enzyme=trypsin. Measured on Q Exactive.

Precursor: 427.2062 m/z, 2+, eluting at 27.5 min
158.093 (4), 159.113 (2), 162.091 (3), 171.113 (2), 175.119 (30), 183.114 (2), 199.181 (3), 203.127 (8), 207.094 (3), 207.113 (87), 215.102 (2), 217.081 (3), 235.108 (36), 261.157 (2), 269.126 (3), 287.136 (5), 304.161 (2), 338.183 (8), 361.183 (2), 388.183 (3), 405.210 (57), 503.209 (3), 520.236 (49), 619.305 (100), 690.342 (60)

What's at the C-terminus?
It is arginine (R).

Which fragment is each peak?
y1-NH3 (158.09) | AV internal (171.11) | y1 (175.12) | a2 (207.11) | VD internal (215.10) | DT internal (217.08) | b2 (235.11) | y2-NH3 (287.14) | y2 (304.16) | y3-NH3 (388.18) | y3 (405.21) | y4-NH3 (503.21) | y4 (520.24) | y5 (619.31) | y6 (690.34)

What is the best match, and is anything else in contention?
YAVDTER 0.99